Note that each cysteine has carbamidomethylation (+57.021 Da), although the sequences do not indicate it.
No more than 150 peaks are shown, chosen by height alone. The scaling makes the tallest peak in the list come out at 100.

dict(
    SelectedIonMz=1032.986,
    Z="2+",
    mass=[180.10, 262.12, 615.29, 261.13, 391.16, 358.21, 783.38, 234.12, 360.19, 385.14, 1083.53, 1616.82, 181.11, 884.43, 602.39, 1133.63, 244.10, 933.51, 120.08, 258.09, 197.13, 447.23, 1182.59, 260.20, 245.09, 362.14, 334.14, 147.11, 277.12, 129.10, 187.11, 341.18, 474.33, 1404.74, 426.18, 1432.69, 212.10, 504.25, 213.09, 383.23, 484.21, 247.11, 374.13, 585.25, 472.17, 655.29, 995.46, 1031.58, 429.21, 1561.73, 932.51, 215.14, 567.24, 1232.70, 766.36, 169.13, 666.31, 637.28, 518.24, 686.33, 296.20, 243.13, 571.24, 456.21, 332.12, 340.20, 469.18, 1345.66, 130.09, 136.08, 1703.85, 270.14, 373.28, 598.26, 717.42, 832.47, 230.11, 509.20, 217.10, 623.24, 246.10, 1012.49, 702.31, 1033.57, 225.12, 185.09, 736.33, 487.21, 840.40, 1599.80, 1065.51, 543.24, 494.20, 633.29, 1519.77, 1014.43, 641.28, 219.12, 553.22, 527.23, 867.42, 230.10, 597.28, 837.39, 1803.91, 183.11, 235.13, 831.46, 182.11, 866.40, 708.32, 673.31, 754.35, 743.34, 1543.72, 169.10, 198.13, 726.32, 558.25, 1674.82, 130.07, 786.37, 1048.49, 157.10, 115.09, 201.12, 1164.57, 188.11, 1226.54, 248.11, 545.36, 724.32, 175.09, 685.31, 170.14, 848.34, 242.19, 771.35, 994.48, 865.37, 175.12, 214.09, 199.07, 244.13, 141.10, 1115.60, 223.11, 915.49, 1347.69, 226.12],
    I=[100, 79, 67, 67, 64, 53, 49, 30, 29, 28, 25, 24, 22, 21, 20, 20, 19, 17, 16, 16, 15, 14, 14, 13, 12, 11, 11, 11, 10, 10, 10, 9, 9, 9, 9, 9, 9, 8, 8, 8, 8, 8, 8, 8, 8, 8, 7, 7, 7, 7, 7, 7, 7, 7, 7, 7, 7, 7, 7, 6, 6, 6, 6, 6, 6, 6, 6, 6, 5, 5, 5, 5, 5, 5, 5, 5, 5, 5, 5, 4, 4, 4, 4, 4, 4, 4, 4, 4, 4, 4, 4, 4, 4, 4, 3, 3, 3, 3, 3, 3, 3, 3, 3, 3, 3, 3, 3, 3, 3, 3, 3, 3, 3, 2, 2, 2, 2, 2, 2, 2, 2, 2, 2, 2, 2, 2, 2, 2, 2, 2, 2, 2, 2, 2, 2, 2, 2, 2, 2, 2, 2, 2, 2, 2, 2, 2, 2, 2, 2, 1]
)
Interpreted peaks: 262.12 b2, 615.29 y5, 391.16 b3, 358.21 y3, 783.38 y7, 234.12 a2, 1083.53 y10, 884.43 y8, 120.08 imm(F), 258.09 int PC, 1182.59 y11, 245.09 b2-NH3, 147.11 y1, 277.12 int FE, 129.10 y1-H2O, 341.18 y3-NH3, 426.18 int PAPC, 1432.69 y13, 212.10 int PN, 504.25 b4, 374.13 b3-NH3, 995.46 y9-NH3, 1561.73 y14, 215.14 int EI-CO, 766.36 y7-NH3, 637.28 int PAPCPN, 518.24 y4, 686.33 y6, 243.13 int EI, 340.20 y3-H2O, 1345.66 y12, 130.09 y1-NH3, 136.08 imm(Y), 270.14 int TPA, 598.26 y5-NH3, 230.11 int QT, 246.10 b2-NH3 M+1, 1012.49 y9, 702.31 b6-H2O, 225.12 int EI-H2O, 1065.51 y10-H2O, 633.29 b5, 230.10 int PC-CO, 235.13 a2 M+1, 1543.72 y14-H2O, 169.10 int PA, 1674.82 y15, 994.48 y9-H2O, 865.37 b7-H2O, 244.13 y2-NH3, 141.10 int PA-CO
Matches:
#1 NFEIESYVAQTPAPCPNK (very strong, 99%)
Modified residues: only the fixed ones | Molecular formula: C91H137N23O30S | Explained intensity: 47% | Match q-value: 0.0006 | Observed mass: 2063.957 Da

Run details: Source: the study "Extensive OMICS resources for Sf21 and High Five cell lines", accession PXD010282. Species in the dataset: Spodoptera frugiperda and Trichoplusia ni. Recorded for this sample: strain: Sf21; material: cells; extract: tryptic peptides, high pH reversed-phase prefractionated; method: MaxQuant Andromeda peak list, HCD FTMS. Digestion enzyme: trypsin. Where isotope peaks gave a fragment's charge, it was converted to its singly charged m/z.